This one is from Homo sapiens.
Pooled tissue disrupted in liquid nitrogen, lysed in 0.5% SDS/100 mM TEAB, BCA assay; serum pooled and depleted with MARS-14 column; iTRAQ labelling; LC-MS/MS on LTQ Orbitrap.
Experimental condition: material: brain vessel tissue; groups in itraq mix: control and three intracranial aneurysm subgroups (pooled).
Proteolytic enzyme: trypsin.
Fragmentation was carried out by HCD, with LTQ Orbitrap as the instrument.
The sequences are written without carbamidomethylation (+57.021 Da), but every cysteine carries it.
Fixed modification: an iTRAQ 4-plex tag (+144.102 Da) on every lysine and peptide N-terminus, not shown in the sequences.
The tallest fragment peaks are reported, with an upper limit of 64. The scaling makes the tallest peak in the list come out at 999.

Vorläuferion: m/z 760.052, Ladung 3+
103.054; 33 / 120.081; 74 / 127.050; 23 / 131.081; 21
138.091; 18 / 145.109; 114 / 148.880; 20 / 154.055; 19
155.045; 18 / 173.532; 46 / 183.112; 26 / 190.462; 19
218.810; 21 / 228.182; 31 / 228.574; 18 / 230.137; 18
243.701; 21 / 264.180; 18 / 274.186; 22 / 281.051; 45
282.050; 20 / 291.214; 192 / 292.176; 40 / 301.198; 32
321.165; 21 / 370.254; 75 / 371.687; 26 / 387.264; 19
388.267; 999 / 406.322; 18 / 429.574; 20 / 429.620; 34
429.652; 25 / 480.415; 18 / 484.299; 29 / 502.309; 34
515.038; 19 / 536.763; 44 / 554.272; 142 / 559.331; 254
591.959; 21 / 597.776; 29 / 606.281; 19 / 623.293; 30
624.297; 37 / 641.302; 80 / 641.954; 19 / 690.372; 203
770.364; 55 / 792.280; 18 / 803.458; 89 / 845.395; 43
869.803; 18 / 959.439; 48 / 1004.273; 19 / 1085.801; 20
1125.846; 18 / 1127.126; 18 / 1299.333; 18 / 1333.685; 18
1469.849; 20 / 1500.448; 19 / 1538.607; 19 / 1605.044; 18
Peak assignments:
* 291.21 = y(1) +K
* 388.27 = y(2) +P
* 502.31 = y(3) +N
* 559.33 = y(4) +G
* 690.37 = y(5) +M
* 803.46 = y(6) +I
* 292.18 = b(1) +F
* 554.27 = b(3) +FD
* 641.30 = b(4) +S
* 845.40 = b(6) +FG
* 959.44 = b(7) +N
* 274.19 = y(1)-NH3
* 370.25 = y(2)-H2O
* 484.30 = y(3)-H2O
* 623.29 = b(4)-H2O
* 770.36 = b(5)-H2O
* 264.18 = a(1)
* 120.08 = Imm-F
* 145.11 = cleaved tag
Ranked matches:
1. FFDSFGNLSSASAIMGNPK - 99%
Modified residues: only the fixed ones; Bonds covered: 11 of 18; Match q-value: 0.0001; Measured neutral mass: 2277.134 Da; Order not shown by the fragments: F2-D3, F5-G6, L8-A13